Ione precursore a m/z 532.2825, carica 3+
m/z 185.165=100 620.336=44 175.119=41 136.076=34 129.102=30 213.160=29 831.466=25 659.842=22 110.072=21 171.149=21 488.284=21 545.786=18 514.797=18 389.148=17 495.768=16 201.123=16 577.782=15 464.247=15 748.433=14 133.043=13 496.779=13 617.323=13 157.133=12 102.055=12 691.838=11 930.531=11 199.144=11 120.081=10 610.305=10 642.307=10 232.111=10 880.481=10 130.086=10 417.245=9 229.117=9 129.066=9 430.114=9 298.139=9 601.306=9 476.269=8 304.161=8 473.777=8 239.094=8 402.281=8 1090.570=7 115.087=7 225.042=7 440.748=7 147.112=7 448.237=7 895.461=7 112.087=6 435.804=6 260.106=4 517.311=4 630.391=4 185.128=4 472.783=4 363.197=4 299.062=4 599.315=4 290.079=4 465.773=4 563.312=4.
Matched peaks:
175.12 y1
363.20 y3
464.25 y4
563.31 y5
620.34 y6
748.43 y7
895.46 y8
448.24 y8^2+
577.78 y10^2+
642.31 y11^2+
691.84 y12^2+
213.16 b2
601.31 b5
831.47 y8-CH4SO
930.53 y9-CH4SO
1090.57 y10-CH4SO
545.79 y10-CH4SO^2+
610.31 y11-CH4SO^2+
659.84 y12-CH4SO^2+
185.17 a2
389.15 int(VEC[+57.0215])
102.06 imm(E)
112.09 imm(R-NH3)
133.04 imm(C(cam))
Suggested sequence: LVVEC[+57.0215]VM[+15.9949]KGVTSTR - 99%
Modifications: carbamidomethylation on C5 and oxidation on M7; Formula: C66H119N19O22S2; Error: +2.4 ppm; Matched intensity: 52%; Precursor neutral mass: 1593.826 Da; Order taken from the database: L1-V2, S12-T13

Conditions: The sample analysed here came from Homo sapiens. Tissue proteomics of breast adenocarcinoma biopsies was used to assess the functional state of cancer-associated fibroblasts by comparing tissue profiles with reference proteomes of primary mammary fibroblasts (quiescent, TGFβ- or IL-1β-treated) and a carcinoma cell line. This dataset holds the tumor-near tissue sections from three patients, cytoplasmic fractions, with repeat runs. Conditions of this sample: material: tumor-near breast tissue section; clinical group: breast adenocarcinoma; method: label-free LC-MS/MS, Q Exactive. The peptides result from digestion with trypsin. Fragmented by HCD.